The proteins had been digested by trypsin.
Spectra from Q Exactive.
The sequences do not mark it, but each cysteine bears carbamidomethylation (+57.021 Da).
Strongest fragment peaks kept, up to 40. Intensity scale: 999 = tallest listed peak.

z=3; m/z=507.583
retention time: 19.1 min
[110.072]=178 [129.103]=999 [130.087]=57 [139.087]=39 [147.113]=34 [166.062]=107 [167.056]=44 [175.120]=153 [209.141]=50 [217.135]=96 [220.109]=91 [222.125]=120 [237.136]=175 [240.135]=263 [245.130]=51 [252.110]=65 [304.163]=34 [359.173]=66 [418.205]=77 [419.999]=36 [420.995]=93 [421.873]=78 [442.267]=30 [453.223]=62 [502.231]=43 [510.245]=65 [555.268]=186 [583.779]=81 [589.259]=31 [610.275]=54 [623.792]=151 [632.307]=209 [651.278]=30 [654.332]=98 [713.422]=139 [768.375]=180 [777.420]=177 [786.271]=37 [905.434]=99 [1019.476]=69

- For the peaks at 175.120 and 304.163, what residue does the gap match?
  Peak-to-peak difference 129.043; matches glutamate (E), residue mass 129.043.

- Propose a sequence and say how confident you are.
  EKPFNHNVHNER [99%]

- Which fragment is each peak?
  240.135 -> b2-H2O, 632.307 -> y10++, 555.268 -> y4, 768.375 -> y6, 110.072 -> imm(H), 237.136 -> int. VH, 175.120 -> y1, 623.792 -> y10-NH3++, 905.434 -> y7, 654.332 -> y5, 217.135 -> int. PF-CO, 583.779 -> y9++, 421.873 -> y10+++, 418.205 -> y3, 1019.476 -> y8, 359.173 -> int. PFN, 510.245 -> y8++, 252.110 -> int. NH, 453.223 -> y7++, 610.275 -> int. PFNHN, 245.130 -> int. PF, 209.141 -> int. VH-CO, 304.163 -> y2